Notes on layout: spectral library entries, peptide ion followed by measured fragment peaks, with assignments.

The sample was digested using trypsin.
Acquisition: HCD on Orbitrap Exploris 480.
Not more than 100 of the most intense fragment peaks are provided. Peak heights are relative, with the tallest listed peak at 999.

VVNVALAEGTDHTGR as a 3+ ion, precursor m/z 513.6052
x=104.054 y=26
x=104.829 y=35
x=110.072 y=55 [imm. H]
x=120.081 y=28
x=124.481 y=18
x=127.087 y=35
x=129.103 y=86
x=141.103 y=45
x=143.119 y=32 [int VA-CO]
x=157.135 y=226 [int AL-CO]
x=159.077 y=38 [int GT]
x=169.099 y=66
x=171.115 y=56 [int VA]
x=171.150 y=999 [a2]
x=173.094 y=40 [int AE-CO]
x=175.121 y=58 [y1]
x=185.129 y=229 [int AL]
x=185.165 y=22
x=186.125 y=553 [int VN-CO]
x=197.095 y=23
x=199.145 y=404 [b2]
x=199.168 y=21
x=201.088 y=45 [int AE]
x=201.124 y=29
x=210.124 y=24
x=214.120 y=564 [int VN]
x=232.143 y=74 [y2]
x=239.180 y=32
x=256.168 y=90 [int ALA]
x=257.166 y=31
x=268.132 y=38
x=268.167 y=30
x=272.175 y=34
x=284.200 y=48 [int VAL]
x=285.158 y=345 [int NVA]
x=285.196 y=32 [a3]
x=288.204 y=19
x=294.184 y=26
x=296.163 y=29 [b3-NH3]
x=312.183 y=41
x=313.189 y=405 [b3]
x=322.720 y=22
x=324.195 y=25
x=333.191 y=75 [y3]
x=334.189 y=25
x=339.206 y=29
x=372.178 y=93 [y7^2]
x=384.219 y=28
x=384.272 y=29
x=385.217 y=28
x=386.243 y=21
x=394.251 y=20 [b4-H2O]
x=398.241 y=101 [int NVAL]
x=412.260 y=35 [b4]
x=418.691 y=38
x=427.695 y=87 [y8-H2O^2]
x=434.722 y=19
x=436.701 y=141 [y8^2]
x=454.207 y=34
x=463.212 y=47 [y9-H2O^2]
x=463.724 y=23
x=469.276 y=40
x=470.248 y=290 [y4]
x=472.217 y=378 [y9^2]
x=487.265 y=34
x=501.738 y=33
x=508.598 y=31
x=519.762 y=22 [y10-H2O^2]
x=528.758 y=288 [y10^2]
x=555.273 y=51 [y11-H2O^2]
x=560.153 y=22
x=564.279 y=343 [y11^2]
x=572.296 y=87
x=585.276 y=98 [y5]
x=613.811 y=61 [y12^2]
x=618.810 y=32
x=640.387 y=31
x=654.331 y=29 [b13^2]
x=661.836 y=29 [y13-H2O^2]
x=662.323 y=26 [y13-NH3^2]
x=670.834 y=77 [y13^2]
x=686.328 y=82 [y6]
x=725.336 y=37 [y7-H2O]
x=743.346 y=540 [y7]
x=759.365 y=31
x=854.380 y=76 [y8-H2O]
x=855.373 y=29 [y8-NH3]
x=872.393 y=443 [y8]
x=925.417 y=43 [y9-H2O]
x=926.417 y=57 [y9-NH3]
x=943.429 y=837 [y9]
x=943.671 y=26
x=953.413 y=40
x=1056.517 y=314 [y10]
x=1110.540 y=24 [y11-NH3]
x=1127.549 y=336 [y11]
Confidence: 0.99

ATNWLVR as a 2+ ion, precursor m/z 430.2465
x=100.076 y=196
x=110.061 y=66
x=114.685 y=13
x=120.082 y=27
x=123.299 y=13
x=127.087 y=100
x=127.287 y=12
x=129.067 y=13
x=129.104 y=31
x=130.066 y=32
x=142.063 y=16
x=145.098 y=356 [a2]
x=155.082 y=95 [b2-H2O]
x=158.094 y=15 [y1-NH3]
x=159.093 y=60 [imm. W]
x=173.093 y=241 [b2]
x=175.120 y=236 [y1]
x=198.089 y=32 [int TN-H2O]
x=199.089 y=22
x=201.124 y=21
x=216.099 y=61 [int TN]
x=219.610 y=13
x=226.084 y=40
x=241.132 y=12
x=257.163 y=39 [y2-NH3]
x=269.127 y=72 [b3-H2O]
x=273.135 y=78 [int NW-CO]
x=274.189 y=252 [y2]
x=278.669 y=23 [y4-NH3^2]
x=287.138 y=42 [b3]
x=287.179 y=14 [y4^2]
x=301.131 y=67 [int NW]
x=327.175 y=80
x=335.690 y=53 [y5-NH3^2]
x=344.206 y=14 [y5^2]
x=352.238 y=12
x=366.147 y=19
x=369.194 y=17
x=370.246 y=20 [y3-NH3]
x=377.205 y=23
x=382.200 y=32
x=385.720 y=17 [y6-H2O^2]
x=386.217 y=45 [y6-NH3^2]
x=386.711 y=20
x=387.274 y=445 [y3]
x=391.206 y=25
x=399.721 y=23
x=412.729 y=41
x=413.252 y=23
x=414.217 y=49 [int NWL]
x=421.240 y=21 [precursor-H2O^2]
x=421.672 y=12
x=421.738 y=83
x=445.222 y=24
x=470.242 y=14
x=480.228 y=12
x=524.273 y=15
x=556.324 y=31 [y4-NH3]
x=573.237 y=24
x=573.353 y=624 [y4]
x=583.336 y=14
x=652.347 y=24
x=670.370 y=199 [y5-NH3]
x=687.398 y=999 [y5]
x=698.373 y=20
x=753.411 y=43
x=754.400 y=15
x=755.373 y=13
x=770.434 y=26 [y6-H2O]
x=771.423 y=68 [y6-NH3]
x=781.409 y=25
x=788.446 y=116 [y6]
x=798.434 y=66
x=799.410 y=53
x=800.429 y=16
x=817.453 y=29
Confidence: 0.99

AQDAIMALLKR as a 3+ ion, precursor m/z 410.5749
x=101.072 y=23 [imm. Q]
x=104.053 y=99 [imm. M]
x=120.081 y=15
x=129.103 y=26
x=141.066 y=10
x=155.082 y=40
x=157.134 y=108 [int AI-CO]
x=159.077 y=107 [int DA-CO]
x=166.050 y=101
x=169.136 y=27
x=172.108 y=40 [a2]
x=175.091 y=22 [int MA-CO]
x=175.120 y=177 [y1]
x=181.062 y=14
x=183.057 y=17
x=183.077 y=244 [b2-NH3]
x=185.129 y=45 [int AI]
x=187.072 y=154 [int DA]
x=200.104 y=224 [b2]
x=203.087 y=29 [int MA]
x=208.653 y=14 [y3^2]
x=217.139 y=58 [int IM-CO]
x=226.082 y=17
x=227.068 y=25
x=242.187 y=13 [int LK]
x=244.094 y=32 [int QD]
x=245.133 y=29 [int IM]
x=252.099 y=13
x=265.197 y=35 [y4^2]
x=272.164 y=31
x=282.147 y=14
x=286.190 y=27 [y2-NH3]
x=297.120 y=12 [b3-H2O]
x=298.106 y=39 [b3-NH3]
x=300.157 y=158 [int DAI]
x=300.714 y=79 [y5^2]
x=303.216 y=114 [y2]
x=315.132 y=100 [b3]
x=316.170 y=44 [int AIM]
x=352.118 y=10
x=365.185 y=25
x=366.235 y=287 [y6^2]
x=366.293 y=14
x=380.892 y=92
x=383.195 y=87
x=386.166 y=18 [b4]
x=387.212 y=11
x=389.151 y=22
x=399.221 y=80
x=399.271 y=13 [y3-NH3]
x=416.300 y=212 [y3]
x=422.777 y=188 [y7^2]
x=431.198 y=20 [int DAIM]
x=458.297 y=108 [y8^2]
x=465.199 y=25
x=499.251 y=11 [b5]
x=502.236 y=26
x=507.306 y=14
x=512.365 y=12
x=515.810 y=196 [y9^2]
x=529.385 y=320 [y4]
x=541.249 y=11
x=542.231 y=43
x=570.837 y=45 [y10-H2O^2]
x=571.327 y=223 [y10-NH3^2]
x=579.846 y=11
x=583.394 y=24 [y5-NH3]
x=596.244 y=11
x=600.296 y=14
x=600.422 y=787 [y5]
x=612.284 y=10 [b6-H2O]
x=613.271 y=31 [b6-NH3]
x=714.437 y=35 [y6-NH3]
x=731.463 y=999 [y6]
x=741.447 y=13
x=844.546 y=138 [y7]
x=915.586 y=33 [y8]
x=1030.629 y=12
Confidence: 0.99

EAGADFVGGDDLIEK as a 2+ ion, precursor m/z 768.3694
x=101.071 y=17 [int AG-CO]
x=102.055 y=24 [a1]
x=105.058 y=14
x=120.081 y=67 [imm. F]
x=129.067 y=38 [int AG]
x=129.103 y=76 [y1-H2O]
x=130.088 y=23 [y1-NH3]
x=136.076 y=19
x=147.077 y=17
x=147.114 y=52 [y1]
x=155.082 y=41
x=173.093 y=109 [a2]
x=183.077 y=105 [b2-H2O]
x=183.113 y=15
x=187.072 y=15 [int AD]
x=200.105 y=14 [int AGA]
x=201.088 y=63 [b2]
x=201.124 y=40 [int DL-CO]
x=212.104 y=73
x=219.151 y=31 [int FV-CO]
x=229.120 y=19 [int DL]
x=235.108 y=30 [int DF-CO]
x=240.099 y=27 [b3-H2O]
x=244.094 y=178 [int GAD]
x=247.146 y=17 [int FV]
x=258.110 y=92 [b3]
x=258.146 y=58 [y2-H2O]
x=263.104 y=35 [int DF]
x=270.110 y=17
x=274.189 y=42
x=276.157 y=102 [y2]
x=283.141 y=108
x=301.152 y=29 [a4]
x=311.137 y=125 [b4-H2O]
x=315.130 y=43 [int AGAD]
x=329.147 y=39 [b4]
x=334.141 y=15 [int ADF]
x=345.105 y=19 [int GGDD]
x=362.172 y=16 [int DFV]
x=363.168 y=42
x=380.158 y=45
x=389.242 y=90 [y3]
x=391.163 y=46 [int GADF]
x=398.168 y=37
x=408.156 y=19
x=414.274 y=16
x=426.164 y=409 [b5-H2O]
x=430.195 y=24
x=434.205 y=14
x=440.178 y=41
x=444.168 y=59
x=458.190 y=89
x=462.210 y=22
x=490.231 y=28
x=498.216 y=16
x=502.326 y=69 [y4]
x=520.206 y=18
x=525.262 y=15
x=527.230 y=14
x=543.279 y=29
x=545.236 y=49
x=546.220 y=30
x=553.263 y=17
x=557.258 y=17
x=563.247 y=37 [a6]
x=571.275 y=63
x=573.233 y=94 [b6-H2O]
x=587.240 y=15
x=591.244 y=78 [b6]
x=595.802 y=15
x=617.355 y=75 [y5]
x=626.292 y=21
x=649.292 y=16
x=662.308 y=16
x=670.341 y=22
x=672.305 y=34 [b7-H2O]
x=690.310 y=29 [b7]
x=691.353 y=20
x=700.310 y=27
x=704.323 y=15
x=732.383 y=27 [y6]
x=789.404 y=128 [y7]
x=791.375 y=14
x=799.387 y=15
x=810.404 y=18
x=817.403 y=17
x=819.360 y=23
x=828.417 y=18 [y8-H2O]
x=846.425 y=999 [y8]
x=866.949 y=31
x=873.432 y=17
x=915.434 y=33
x=945.493 y=432 [y9]
x=1038.023 y=16
x=1038.528 y=33
x=1092.563 y=225 [y10]
x=1190.589 y=15
x=1207.591 y=222 [y11]
x=1278.631 y=44 [y12]
x=1335.649 y=94 [y13]
Confidence: 0.99

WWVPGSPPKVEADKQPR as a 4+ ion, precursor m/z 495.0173
x=102.056 y=68 [imm. E]
x=110.072 y=46
x=120.082 y=328
x=127.087 y=55 [int PG-CO]
x=129.103 y=354
x=130.066 y=623
x=130.086 y=68
x=132.082 y=172
x=136.076 y=76
x=143.119 y=347
x=147.114 y=81
x=155.083 y=82 [int PG]
x=157.098 y=54 [int SP-CO]
x=159.077 y=62
x=159.092 y=507 [imm. W]
x=159.108 y=42
x=161.094 y=42
x=167.082 y=72 [int SP-H2O]
x=169.134 y=78 [int VP-CO]
x=170.061 y=136
x=171.114 y=122
x=173.130 y=77
x=175.120 y=133 [y1]
x=185.093 y=52 [int SP]
x=197.131 y=43 [int VP]
x=201.125 y=52
x=204.135 y=65
x=214.099 y=235
x=214.122 y=56
x=219.150 y=95
x=224.104 y=47 [int PGS-H2O]
x=226.157 y=50 [int PK]
x=241.136 y=58
x=242.115 y=159 [int PGS]
x=258.162 y=131 [int WV-CO]
x=272.175 y=118 [y2]
x=286.156 y=41 [int WV]
x=288.206 y=75
x=298.157 y=127
x=316.116 y=45 [int EAD]
x=323.209 y=90 [int PPK]
x=345.174 y=234 [a2]
x=356.142 y=58
x=357.698 y=42 [y6^2]
x=373.166 y=175 [b2]
x=374.174 y=50
x=400.233 y=56 [y3]
x=400.863 y=62
x=415.180 y=57
x=422.240 y=174 [y11^3]
x=445.249 y=66
x=451.243 y=54 [y12^3]
x=457.928 y=119
x=462.296 y=53
x=472.242 y=55 [b3]
x=475.242 y=48
x=480.569 y=51
x=480.903 y=70
x=502.610 y=999 [y14^3]
x=502.704 y=65
x=528.331 y=181 [y4]
x=530.763 y=44
x=531.784 y=74
x=535.805 y=44 [y9^2]
x=581.313 y=105
x=581.823 y=55
x=584.332 y=298 [y10^2]
x=585.629 y=47
x=585.972 y=71
x=586.297 y=51
x=600.788 y=218
x=601.297 y=112
x=606.818 y=65
x=611.878 y=65
x=632.857 y=634 [y11^2]
x=637.857 y=73
x=643.354 y=60 [y5]
x=676.378 y=183 [y12^2]
x=686.383 y=82
x=695.879 y=87 [y13-H2O^2]
x=704.884 y=343 [y13^2]
x=714.392 y=121 [y6]
x=737.389 y=52
x=738.394 y=86
x=744.404 y=61 [y14-H2O^2]
x=753.409 y=627 [y14^2]
x=784.407 y=53
x=805.421 y=59
x=842.431 y=88
x=843.425 y=182 [y7]
x=844.439 y=76 [b15-H2O^2]
x=862.465 y=73
x=877.952 y=138
x=927.493 y=56
x=942.507 y=108 [y8]
x=943.491 y=46
x=1167.663 y=46 [y10]
x=1168.658 y=47 [y10 M+1]
x=1212.646 y=48
x=1213.645 y=55
Confidence: 0.99

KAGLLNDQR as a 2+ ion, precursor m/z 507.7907
x=101.108 y=38 [a1]
x=114.039 y=20
x=129.091 y=21
x=129.103 y=368
x=130.087 y=25
x=143.118 y=42
x=147.113 y=20
x=155.118 y=41
x=159.112 y=29
x=169.097 y=62
x=174.088 y=23
x=175.120 y=131 [y1]
x=182.129 y=21 [b2-H2O]
x=184.072 y=18
x=186.123 y=47
x=189.179 y=18
x=197.093 y=107
x=200.140 y=42 [b2]
x=202.083 y=45
x=214.119 y=251
x=240.134 y=32 [b3-NH3]
x=241.348 y=17
x=242.149 y=20
x=256.134 y=24
x=258.144 y=25
x=266.112 y=22
x=268.136 y=20
x=271.177 y=34
x=283.142 y=204
x=284.125 y=40
x=285.163 y=17
x=301.152 y=149
x=303.141 y=26
x=303.179 y=314 [y2]
x=311.139 y=20
x=320.173 y=25
x=337.197 y=123
x=338.193 y=21
x=354.214 y=29
x=355.202 y=92
x=370.247 y=32 [b4]
x=372.186 y=44
x=382.208 y=32
x=385.642 y=65
x=394.646 y=23
x=412.176 y=22
x=421.178 y=47
x=430.200 y=34
x=435.186 y=40
x=437.204 y=24
x=444.184 y=234
x=447.235 y=185
x=478.710 y=24
x=490.217 y=86
x=490.716 y=136
x=491.205 y=59
x=499.224 y=668
x=532.247 y=70 [y4]
x=546.208 y=25
x=546.303 y=301
x=581.258 y=48
x=600.312 y=33
x=617.340 y=999
x=643.236 y=26
x=645.337 y=112 [y5]
x=661.250 y=39
x=674.355 y=22
x=712.404 y=86 [b7]
x=713.395 y=64
x=716.275 y=20
x=716.410 y=272
x=758.406 y=25
x=785.417 y=37
x=803.441 y=682
x=813.408 y=30
x=815.284 y=22
x=815.443 y=289 [y7]
x=817.435 y=29
x=827.642 y=21
x=886.478 y=363 [y8]
x=888.476 y=32
x=899.467 y=25
x=900.454 y=28
x=917.487 y=199
x=928.446 y=26
Confidence: 0.99